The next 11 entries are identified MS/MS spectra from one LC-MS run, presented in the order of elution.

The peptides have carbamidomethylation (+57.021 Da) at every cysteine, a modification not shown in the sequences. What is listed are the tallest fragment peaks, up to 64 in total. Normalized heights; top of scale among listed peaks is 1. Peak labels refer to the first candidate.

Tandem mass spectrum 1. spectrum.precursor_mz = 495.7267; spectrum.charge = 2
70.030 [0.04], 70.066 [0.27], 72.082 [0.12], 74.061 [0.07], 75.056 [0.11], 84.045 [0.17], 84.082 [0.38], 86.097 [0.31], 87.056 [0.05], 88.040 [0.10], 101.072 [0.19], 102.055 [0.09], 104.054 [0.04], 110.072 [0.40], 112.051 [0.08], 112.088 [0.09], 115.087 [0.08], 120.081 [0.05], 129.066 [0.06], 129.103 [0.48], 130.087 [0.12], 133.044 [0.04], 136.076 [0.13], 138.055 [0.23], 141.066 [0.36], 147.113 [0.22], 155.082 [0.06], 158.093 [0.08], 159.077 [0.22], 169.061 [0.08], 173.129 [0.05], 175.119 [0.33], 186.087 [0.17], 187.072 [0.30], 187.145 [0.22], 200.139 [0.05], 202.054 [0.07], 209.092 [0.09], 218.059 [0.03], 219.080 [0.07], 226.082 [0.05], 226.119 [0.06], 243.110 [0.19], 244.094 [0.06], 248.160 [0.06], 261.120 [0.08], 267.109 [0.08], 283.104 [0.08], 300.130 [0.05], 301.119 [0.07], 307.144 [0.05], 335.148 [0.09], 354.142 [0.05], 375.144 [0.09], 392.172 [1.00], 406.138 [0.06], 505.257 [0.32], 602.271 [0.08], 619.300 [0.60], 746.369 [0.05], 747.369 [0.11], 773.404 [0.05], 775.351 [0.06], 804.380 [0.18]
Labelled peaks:
- 175.119: y1
- 335.148: y2
- 392.172: y3
- 505.257: y4
- 619.300: y5
- 804.380: y7
- 187.072: b2
- 244.094: b3
- 158.093: y1-NH3
- 375.144: y3-NH3
- 602.271: y5-NH3
- 169.061: b2-H2O
- 226.082: b3-H2O
- 354.142: b4-H2O
- 159.077: a2
- 186.087: internal GQ
- 218.059: internal GC
- 243.110: internal QN
- 300.130: internal GQN
- 84.045: imm(Q-NH3)
- 86.097: imm(L/I)
- 87.056: imm(N)
- 88.040: imm(D)
- 101.072: imm(Q)
- 112.088: imm(R-NH3)
- 133.044: imm(C(cam))
Likeliest peptide: ADGQNIGCR
Confidence in the match: almost certain

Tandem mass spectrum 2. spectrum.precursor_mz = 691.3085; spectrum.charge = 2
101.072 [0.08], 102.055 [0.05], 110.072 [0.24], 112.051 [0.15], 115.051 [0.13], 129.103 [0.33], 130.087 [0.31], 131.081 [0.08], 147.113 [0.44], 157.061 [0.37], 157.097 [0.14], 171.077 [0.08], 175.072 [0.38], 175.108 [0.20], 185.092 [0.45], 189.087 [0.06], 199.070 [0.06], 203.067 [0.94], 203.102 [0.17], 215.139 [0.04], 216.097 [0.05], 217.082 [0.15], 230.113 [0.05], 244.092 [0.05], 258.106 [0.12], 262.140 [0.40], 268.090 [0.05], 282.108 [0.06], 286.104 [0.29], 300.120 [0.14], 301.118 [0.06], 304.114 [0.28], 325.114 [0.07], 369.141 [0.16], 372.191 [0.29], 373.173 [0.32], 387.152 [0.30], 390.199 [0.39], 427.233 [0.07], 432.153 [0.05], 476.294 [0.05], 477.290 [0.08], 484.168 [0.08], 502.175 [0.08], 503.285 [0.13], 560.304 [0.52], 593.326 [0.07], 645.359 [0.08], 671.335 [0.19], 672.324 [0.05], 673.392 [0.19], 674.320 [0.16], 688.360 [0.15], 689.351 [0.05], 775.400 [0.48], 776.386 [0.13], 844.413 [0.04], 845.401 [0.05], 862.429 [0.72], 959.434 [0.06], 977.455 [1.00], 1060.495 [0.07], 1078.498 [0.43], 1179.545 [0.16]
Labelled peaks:
- 147.113: y1
- 262.140: y2
- 390.199: y3
- 503.285: y4
- 560.304: y5
- 688.360: y6
- 775.400: y7
- 862.429: y8
- 977.455: y9
- 1078.498: y10
- 1179.545: y11
- 203.067: b2
- 304.114: b3
- 129.103: y1-H2O
- 130.087: y1-NH3
- 372.191: y3-H2O
- 373.173: y3-NH3
- 671.335: y6-NH3
- 844.413: y8-H2O
- 845.401: y8-NH3
- 1060.495: y10-H2O
- 286.104: b3-H2O
- 387.152: b4-H2O
- 502.175: b5-H2O
- 175.072: a2
- 175.108: internal TT-CO
- 185.092: internal TT-H2O
- 189.087: internal DT-CO
- 199.070: internal DT-H2O
- 203.102: internal TT
- 216.097: internal SQ
- 217.082: internal DT
- 244.092: internal QD
- 427.233: internal QGLQ
- 101.072: imm(Q)
Likeliest peptide: SDTTDSSQGLQDK
Confidence in the match: almost certain

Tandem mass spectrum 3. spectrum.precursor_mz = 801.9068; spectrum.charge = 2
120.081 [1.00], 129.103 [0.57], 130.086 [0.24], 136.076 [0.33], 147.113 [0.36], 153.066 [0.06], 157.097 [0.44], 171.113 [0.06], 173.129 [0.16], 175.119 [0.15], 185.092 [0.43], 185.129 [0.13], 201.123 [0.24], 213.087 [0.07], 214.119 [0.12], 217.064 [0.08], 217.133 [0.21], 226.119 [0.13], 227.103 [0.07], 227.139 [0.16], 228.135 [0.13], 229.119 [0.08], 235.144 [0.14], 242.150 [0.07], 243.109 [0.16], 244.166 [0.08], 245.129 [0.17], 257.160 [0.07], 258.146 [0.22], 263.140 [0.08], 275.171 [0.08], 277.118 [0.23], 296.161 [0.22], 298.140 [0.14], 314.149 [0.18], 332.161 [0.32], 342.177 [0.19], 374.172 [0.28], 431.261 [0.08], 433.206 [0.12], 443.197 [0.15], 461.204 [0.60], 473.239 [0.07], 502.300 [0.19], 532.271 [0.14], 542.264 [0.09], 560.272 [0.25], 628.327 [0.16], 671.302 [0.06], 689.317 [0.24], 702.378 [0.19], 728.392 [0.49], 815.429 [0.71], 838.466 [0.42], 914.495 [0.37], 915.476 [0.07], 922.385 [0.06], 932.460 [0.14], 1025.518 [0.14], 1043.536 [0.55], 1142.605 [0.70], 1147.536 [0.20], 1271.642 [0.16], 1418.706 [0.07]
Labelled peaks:
- 147.113: y1
- 275.171: y2
- 431.261: y4
- 502.300: y5
- 728.392: y7
- 815.429: y8
- 914.495: y9
- 1043.536: y10
- 1142.605: y11
- 1271.642: y12
- 1418.706: y13
- 185.092: b2
- 332.161: b3
- 461.204: b4
- 560.272: b5
- 689.317: b6
- 129.103: y1-H2O
- 130.086: y1-NH3
- 257.160: y2-H2O
- 258.146: y2-NH3
- 1025.518: y10-H2O
- 314.149: b3-H2O
- 443.197: b4-H2O
- 542.264: b5-H2O
- 671.302: b6-H2O
- 157.097: a2
- 433.206: a4
- 201.123: internal EV-CO
- 217.133: internal PF-CO
- 227.103: internal PE
- 228.135: internal VQ
- 229.119: internal EV
- 245.129: internal PF
- 277.118: internal FE
- 298.140: internal PEA
- 374.172: internal PFE
- 473.239: internal PFEV
- 120.081: imm(F)
Likeliest peptide: SPFEVQ[+0.9840]VSPEAGVQK
Confidence in the match: almost certain

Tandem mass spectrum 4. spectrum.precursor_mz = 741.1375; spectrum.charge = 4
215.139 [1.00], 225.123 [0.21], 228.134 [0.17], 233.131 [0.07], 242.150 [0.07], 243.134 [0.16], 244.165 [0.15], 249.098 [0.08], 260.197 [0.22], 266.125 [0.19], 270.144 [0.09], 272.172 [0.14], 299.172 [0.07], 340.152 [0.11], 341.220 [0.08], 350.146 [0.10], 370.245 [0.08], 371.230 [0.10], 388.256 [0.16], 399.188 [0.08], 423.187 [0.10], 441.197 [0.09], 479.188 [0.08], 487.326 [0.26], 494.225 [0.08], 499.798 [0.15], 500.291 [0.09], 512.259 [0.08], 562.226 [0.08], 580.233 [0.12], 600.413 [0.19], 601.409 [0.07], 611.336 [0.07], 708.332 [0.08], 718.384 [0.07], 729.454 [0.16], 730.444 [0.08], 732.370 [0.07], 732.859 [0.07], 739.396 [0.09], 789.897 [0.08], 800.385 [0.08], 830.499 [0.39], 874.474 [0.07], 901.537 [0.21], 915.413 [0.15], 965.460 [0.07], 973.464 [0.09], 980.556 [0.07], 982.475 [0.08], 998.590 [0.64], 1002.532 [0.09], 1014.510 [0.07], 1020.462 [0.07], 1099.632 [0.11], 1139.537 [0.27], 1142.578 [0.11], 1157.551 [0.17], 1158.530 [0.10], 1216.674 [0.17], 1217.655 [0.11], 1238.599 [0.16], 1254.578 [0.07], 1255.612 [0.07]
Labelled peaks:
- 260.197: y2
- 388.256: y3
- 487.326: y4
- 244.165: y4++
- 600.413: y5
- 729.454: y6
- 830.499: y7
- 901.537: y8
- 998.590: y9
- 499.798: y9++
- 1099.632: y10
- 243.134: b2
- 1157.551: b10
- 982.475: b17++
- 370.245: y3-H2O
- 371.230: y3-NH3
- 225.123: b2-H2O
- 340.152: b3-H2O
- 441.197: b4-H2O
- 1139.537: b10-H2O
- 1238.599: b11-H2O
- 732.370: b13-H2O++
- 789.897: b14-H2O++
- 973.464: b17-H2O++
- 215.139: a2
- 228.134: internal VQ
- 242.150: internal QL
- 270.144: internal TPA
- 341.220: internal IVQ
- 350.146: internal PDH
- 399.188: internal ETPA
- 479.188: internal PDHE
- 580.233: internal PDHET
Likeliest peptide: ELDTAIRENDVKPDHETPATEIVQLK
Confidence in the match: highly likely

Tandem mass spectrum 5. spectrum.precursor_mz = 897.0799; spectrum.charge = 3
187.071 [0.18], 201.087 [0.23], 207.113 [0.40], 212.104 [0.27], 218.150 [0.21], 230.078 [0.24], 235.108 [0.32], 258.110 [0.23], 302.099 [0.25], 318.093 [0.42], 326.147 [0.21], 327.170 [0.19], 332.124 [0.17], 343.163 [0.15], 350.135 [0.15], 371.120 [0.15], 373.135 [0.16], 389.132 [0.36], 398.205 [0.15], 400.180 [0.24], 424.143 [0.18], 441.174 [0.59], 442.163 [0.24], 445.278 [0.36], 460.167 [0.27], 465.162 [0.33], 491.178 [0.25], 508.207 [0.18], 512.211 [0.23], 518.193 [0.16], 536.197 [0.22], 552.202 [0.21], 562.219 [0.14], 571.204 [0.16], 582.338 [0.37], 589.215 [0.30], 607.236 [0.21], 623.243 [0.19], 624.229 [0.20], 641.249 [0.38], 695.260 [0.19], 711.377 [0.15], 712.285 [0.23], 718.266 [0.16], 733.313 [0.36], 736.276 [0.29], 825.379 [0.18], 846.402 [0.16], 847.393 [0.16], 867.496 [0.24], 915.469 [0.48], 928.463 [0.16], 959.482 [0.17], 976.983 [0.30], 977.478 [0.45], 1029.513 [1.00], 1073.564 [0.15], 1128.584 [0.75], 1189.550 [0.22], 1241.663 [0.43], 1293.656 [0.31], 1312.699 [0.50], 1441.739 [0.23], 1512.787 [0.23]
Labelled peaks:
- 218.150: y2
- 445.278: y5
- 582.338: y6
- 711.377: y7
- 915.469: y9
- 1029.513: y10
- 1128.584: y11
- 1241.663: y12
- 1312.699: y13
- 1441.739: y14
- 1512.787: y15
- 976.983: y19++
- 235.108: b2
- 350.135: b3
- 465.162: b4
- 536.197: b5
- 607.236: b6
- 736.276: b7
- 332.124: b3-H2O
- 518.193: b5-H2O
- 718.266: b7-H2O
- 207.113: a2
- 508.207: a5
- 187.071: internal DA
- 201.087: internal AE
- 212.104: internal PN
- 230.078: internal ND
- 258.110: internal DAA
- 302.099: internal DDA
- 318.093: internal SDD
- 326.147: internal PNN
- 373.135: internal DDAA
- 389.132: internal SDDA
- 441.174: internal PNND
- 512.211: internal PNNDA
- 641.249: internal PNNDAE
- 977.478: y19++ iso1
Likeliest peptide: FSDDAAEPNNDAEALVNGFEHGGLAK selected as M+1
Confidence in the match: highly likely

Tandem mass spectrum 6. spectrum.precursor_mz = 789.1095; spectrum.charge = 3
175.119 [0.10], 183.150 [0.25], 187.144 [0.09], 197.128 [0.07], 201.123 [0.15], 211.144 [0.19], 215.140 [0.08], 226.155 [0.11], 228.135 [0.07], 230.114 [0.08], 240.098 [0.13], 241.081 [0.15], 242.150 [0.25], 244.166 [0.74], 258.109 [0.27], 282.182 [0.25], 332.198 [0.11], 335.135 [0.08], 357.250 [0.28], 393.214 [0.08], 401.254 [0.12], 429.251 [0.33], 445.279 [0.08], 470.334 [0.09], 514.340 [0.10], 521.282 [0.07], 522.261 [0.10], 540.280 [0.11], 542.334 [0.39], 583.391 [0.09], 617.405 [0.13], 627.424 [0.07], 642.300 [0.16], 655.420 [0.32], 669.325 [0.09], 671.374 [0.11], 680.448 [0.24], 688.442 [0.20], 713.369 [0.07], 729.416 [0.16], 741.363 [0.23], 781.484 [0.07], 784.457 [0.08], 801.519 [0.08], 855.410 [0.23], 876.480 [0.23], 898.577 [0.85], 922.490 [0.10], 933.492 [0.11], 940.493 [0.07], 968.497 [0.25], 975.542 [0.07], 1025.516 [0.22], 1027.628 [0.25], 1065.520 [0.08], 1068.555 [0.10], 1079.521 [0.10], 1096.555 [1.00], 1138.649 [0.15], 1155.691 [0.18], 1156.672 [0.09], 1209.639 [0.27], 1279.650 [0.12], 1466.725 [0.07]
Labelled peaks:
- 244.166: y2
- 357.250: y3
- 470.334: y4
- 617.405: y5
- 688.442: y6
- 801.519: y7
- 898.577: y8
- 1027.628: y9
- 335.135: b3
- 642.300: b6
- 741.363: b7
- 855.410: b8
- 968.497: b9
- 1025.516: b10
- 1096.555: b11
- 1209.639: b12
- 226.155: y2-H2O
- 1138.649: y10-NH3
- 1079.521: b11-NH3
- 713.369: a7
- 1068.555: a11
- 183.150: internal PL-CO
- 211.144: internal PL
- 228.135: internal NL
- 230.114: internal QE-CO
- 240.098: internal QE-H2O
- 242.150: internal IQ
- 258.109: internal QE
- 282.182: internal PLA
- 332.198: internal LAF
- 429.251: internal PLAF
- 445.279: internal LAFI
- 542.334: internal PLAFI
- 655.420: internal PLAFIL
Likeliest peptide: YGNLGHVNIGAIQEPLAFILPK selected as M+1
Confidence in the match: highly likely

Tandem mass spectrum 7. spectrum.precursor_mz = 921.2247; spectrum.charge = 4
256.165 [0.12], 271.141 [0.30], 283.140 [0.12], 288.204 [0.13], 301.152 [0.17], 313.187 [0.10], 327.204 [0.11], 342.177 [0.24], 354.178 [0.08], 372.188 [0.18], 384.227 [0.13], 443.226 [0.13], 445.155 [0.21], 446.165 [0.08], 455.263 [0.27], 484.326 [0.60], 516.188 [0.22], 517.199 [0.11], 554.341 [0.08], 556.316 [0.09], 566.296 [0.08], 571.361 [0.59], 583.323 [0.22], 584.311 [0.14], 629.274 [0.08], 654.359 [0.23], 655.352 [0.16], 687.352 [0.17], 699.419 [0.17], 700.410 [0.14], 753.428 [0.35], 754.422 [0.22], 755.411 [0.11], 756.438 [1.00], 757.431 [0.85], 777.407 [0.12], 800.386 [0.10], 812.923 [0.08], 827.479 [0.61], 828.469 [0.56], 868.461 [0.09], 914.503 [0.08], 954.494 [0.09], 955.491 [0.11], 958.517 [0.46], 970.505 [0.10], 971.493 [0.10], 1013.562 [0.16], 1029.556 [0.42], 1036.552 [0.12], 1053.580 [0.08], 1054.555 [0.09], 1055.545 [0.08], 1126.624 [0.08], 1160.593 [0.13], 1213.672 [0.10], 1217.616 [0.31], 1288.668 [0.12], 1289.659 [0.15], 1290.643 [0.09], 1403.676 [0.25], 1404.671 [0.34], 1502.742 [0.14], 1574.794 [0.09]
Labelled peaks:
- 288.204: y2
- 484.326: y4
- 571.361: y5
- 699.419: y6
- 756.438: y7
- 827.479: y8
- 958.517: y9
- 1029.556: y10
- 1160.593: y11
- 1217.616: y12
- 1288.668: y13
- 1403.676: y14
- 1502.742: y15
- 271.141: b3
- 342.177: b4
- 455.263: b5
- 583.323: b6
- 654.359: b7
- 753.428: b8
- 868.461: b9
- 955.491: b10
- 1054.555: b11
- 566.296: b6-NH3
- 1036.552: b11-H2O
- 256.165: internal AAL
- 301.152: internal AASA
- 313.187: internal ALQ
- 327.204: internal ALAA
- 372.188: internal VQSG
- 384.227: internal QAAL
- 1404.671: y14 iso1
Likeliest peptide: AQAALQAVN[+0.9840]SVQSGNLALAASAAAVDAGMAMAGQSPVLR
Confidence in the match: highly likely

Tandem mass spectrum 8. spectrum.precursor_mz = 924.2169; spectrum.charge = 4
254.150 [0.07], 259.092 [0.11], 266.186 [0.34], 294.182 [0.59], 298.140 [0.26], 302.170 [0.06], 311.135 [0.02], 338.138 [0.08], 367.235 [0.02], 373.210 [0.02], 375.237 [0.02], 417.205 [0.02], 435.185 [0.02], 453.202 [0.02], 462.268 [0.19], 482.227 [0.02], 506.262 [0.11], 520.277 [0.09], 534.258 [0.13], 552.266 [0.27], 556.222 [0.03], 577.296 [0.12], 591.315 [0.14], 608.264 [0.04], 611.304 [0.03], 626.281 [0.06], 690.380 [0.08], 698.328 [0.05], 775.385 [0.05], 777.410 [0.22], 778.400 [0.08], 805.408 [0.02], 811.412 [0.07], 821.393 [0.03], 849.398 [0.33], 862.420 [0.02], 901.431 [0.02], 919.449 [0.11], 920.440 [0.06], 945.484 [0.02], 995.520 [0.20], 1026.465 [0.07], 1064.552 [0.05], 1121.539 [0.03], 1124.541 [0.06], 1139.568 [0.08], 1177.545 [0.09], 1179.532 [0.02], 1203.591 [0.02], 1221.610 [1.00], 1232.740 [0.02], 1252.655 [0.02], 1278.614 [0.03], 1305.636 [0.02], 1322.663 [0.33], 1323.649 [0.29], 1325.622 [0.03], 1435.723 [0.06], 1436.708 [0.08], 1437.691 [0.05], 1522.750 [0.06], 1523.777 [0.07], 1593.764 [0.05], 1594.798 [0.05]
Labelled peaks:
- 375.237: y3
- 462.268: y4
- 577.296: y5
- 690.380: y6
- 777.410: y7
- 995.520: y9
- 1124.541: y10
- 1221.610: y11
- 611.304: y11++
- 1322.663: y12
- 1435.723: y13
- 1522.750: y14
- 259.092: b2
- 453.202: b4
- 552.266: b5
- 849.398: b8
- 1177.545: b12
- 1203.591: y11-H2O
- 1305.636: y12-NH3
- 338.138: b3-H2O
- 435.185: b4-H2O
- 534.258: b5-H2O
- 294.182: internal PPV
- 298.140: internal PEA
- 302.170: internal SLT
- 373.210: internal ASLT
- 482.227: internal PEAPS
- 520.277: internal PPVPE
- 591.315: internal PPVPEA
Likeliest peptide: EEPPVPEAPSSGPPSSSLELLASLTPEAFSLDSSLR
Confidence in the match: highly likely

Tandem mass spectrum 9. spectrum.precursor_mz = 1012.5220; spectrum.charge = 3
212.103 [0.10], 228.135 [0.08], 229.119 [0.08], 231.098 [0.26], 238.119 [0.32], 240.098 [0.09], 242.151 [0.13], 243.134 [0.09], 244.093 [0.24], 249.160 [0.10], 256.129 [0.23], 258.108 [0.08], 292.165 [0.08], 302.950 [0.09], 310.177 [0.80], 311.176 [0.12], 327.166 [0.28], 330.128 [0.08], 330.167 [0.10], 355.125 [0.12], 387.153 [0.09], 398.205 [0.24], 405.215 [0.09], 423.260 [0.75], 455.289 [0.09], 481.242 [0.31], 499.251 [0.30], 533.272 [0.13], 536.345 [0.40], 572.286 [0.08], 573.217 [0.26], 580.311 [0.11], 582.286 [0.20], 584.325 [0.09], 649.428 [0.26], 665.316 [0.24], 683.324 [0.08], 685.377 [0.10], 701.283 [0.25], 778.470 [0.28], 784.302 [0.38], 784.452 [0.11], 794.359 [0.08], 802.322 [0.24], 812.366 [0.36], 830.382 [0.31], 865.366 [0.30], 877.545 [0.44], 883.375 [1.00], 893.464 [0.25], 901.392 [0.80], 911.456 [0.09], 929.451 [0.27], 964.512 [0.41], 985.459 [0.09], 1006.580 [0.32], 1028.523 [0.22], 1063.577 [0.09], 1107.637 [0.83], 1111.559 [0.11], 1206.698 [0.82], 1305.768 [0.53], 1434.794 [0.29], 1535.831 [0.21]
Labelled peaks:
- 310.177: y2
- 423.260: y3
- 536.345: y4
- 649.428: y5
- 778.470: y6
- 877.545: y7
- 1006.580: y8
- 1107.637: y9
- 1206.698: y10
- 1305.768: y11
- 1434.794: y12
- 330.128: b3
- 387.153: b4
- 573.217: b6
- 701.283: b8
- 802.322: b9
- 901.392: b10
- 292.165: y2-H2O
- 784.302: b9-H2O
- 883.375: b10-H2O
- 229.119: internal EV
- 231.098: internal TE
- 238.119: internal PSA-H2O
- 240.098: internal EGA-H2O
- 243.134: internal EL
- 244.093: internal EGG
- 256.129: internal PSA
- 258.108: internal EGA
- 327.166: internal PSAA
- 330.167: internal TEV
- 398.205: internal PSAAA
- 455.289: internal VELL
- 499.251: internal PSAAAT
Likeliest peptide: AEEGGEGATVPSAAATTTEVVTEVELLLYK
Confidence in the match: almost certain

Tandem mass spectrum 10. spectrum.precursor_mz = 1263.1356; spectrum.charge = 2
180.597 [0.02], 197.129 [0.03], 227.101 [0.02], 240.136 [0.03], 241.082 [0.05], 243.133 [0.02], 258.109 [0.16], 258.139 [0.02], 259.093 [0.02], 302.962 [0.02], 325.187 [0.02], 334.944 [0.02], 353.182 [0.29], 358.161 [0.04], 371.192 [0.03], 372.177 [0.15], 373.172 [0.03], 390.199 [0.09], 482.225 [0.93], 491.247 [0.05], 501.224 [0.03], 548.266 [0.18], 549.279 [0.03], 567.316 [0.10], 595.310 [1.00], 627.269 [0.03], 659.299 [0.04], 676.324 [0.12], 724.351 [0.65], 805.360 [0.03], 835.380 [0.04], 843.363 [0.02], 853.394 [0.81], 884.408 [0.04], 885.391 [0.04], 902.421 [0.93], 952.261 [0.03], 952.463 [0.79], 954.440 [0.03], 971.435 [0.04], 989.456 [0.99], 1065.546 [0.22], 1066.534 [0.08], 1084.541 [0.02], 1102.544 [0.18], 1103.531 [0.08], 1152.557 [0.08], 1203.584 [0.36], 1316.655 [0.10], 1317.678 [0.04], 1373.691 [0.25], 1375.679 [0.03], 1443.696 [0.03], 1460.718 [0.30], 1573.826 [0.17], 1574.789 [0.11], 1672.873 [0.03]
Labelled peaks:
- 390.199: y3
- 491.247: y4
- 548.266: y5
- 676.324: y6
- 902.421: y8
- 989.456: y9
- 1102.544: y10
- 1203.584: y11
- 1373.691: y13
- 1460.718: y14
- 1672.873: y16
- 353.182: b3
- 482.225: b4
- 595.310: b5
- 724.351: b6
- 853.394: b7
- 952.463: b8
- 1065.546: b9
- 373.172: y3-NH3
- 659.299: y6-NH3
- 884.408: y8-H2O
- 885.391: y8-NH3
- 971.435: y9-H2O
- 1443.696: y14-NH3
- 835.380: b7-H2O
- 197.129: a2
- 325.187: a3
- 567.316: a5
- 227.101: internal PE
- 241.082: internal EE-H2O
- 243.133: internal EL
- 258.109: internal QE
- 259.093: internal EE
- 358.161: internal EEV
- 371.192: internal IQE
- 372.177: internal ELE
- 627.269: internal PEQGTN
Likeliest peptide: [-17.0265]-QIQELEEVLSGLTLSPEQGTNEK
Confidence in the match: almost certain

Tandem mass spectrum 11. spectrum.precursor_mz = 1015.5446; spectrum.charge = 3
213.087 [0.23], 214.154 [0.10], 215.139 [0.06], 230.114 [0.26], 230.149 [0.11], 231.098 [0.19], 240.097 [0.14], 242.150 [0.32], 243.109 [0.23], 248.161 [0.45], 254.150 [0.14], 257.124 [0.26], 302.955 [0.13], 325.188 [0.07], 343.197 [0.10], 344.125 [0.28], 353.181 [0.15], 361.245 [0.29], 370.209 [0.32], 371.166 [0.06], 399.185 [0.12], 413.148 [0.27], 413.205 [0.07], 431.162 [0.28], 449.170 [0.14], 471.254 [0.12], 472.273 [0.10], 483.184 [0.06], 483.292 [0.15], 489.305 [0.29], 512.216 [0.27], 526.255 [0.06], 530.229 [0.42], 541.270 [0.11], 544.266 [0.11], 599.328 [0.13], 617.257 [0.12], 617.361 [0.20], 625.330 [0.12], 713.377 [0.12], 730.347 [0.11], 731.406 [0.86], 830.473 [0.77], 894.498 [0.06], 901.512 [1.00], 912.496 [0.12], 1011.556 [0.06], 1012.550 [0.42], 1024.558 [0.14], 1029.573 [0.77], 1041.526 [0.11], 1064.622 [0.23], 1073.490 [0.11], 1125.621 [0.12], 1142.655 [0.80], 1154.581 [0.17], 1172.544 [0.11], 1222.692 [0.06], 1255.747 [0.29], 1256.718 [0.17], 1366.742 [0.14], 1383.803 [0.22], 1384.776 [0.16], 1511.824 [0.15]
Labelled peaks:
- 248.161: y2
- 361.245: y3
- 489.305: y4
- 617.361: y5
- 731.406: y6
- 830.473: y7
- 901.512: y8
- 1029.573: y9
- 1142.655: y10
- 1255.747: y11
- 1383.803: y12
- 231.098: b2
- 449.170: b4
- 230.149: y2-H2O
- 472.273: y4-NH3
- 1011.556: y9-H2O
- 1012.550: y9-NH3
- 1125.621: y10-NH3
- 213.087: b2-H2O
- 344.125: b3-H2O
- 431.162: b4-H2O
- 530.229: b5-H2O
- 617.257: b6-H2O
- 730.347: b7-H2O
- 1073.490: b10-H2O
- 214.154: internal QL-CO
- 215.139: internal LT
- 230.114: internal QT
- 242.150: internal QL
- 243.109: internal NQ
- 257.124: internal QQ
- 325.188: internal TQL-H2O
- 343.197: internal TQL
- 370.209: internal QLQ
- 371.166: internal NQQ
- 471.254: internal TQLQ
- 483.292: internal LQQL
Likeliest peptide: ETMSVSLNQTVTQLQQLLQAVNQQLTK selected as M+1
Confidence in the match: highly likely

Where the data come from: The biological material was derived from Homo sapiens. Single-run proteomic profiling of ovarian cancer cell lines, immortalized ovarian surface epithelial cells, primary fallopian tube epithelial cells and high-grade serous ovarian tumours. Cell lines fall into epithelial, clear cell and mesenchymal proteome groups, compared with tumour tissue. Experimental condition: material: cell line; strain: HEYA8. For digestion, trypsin was used. Acquired with HCD fragmentation.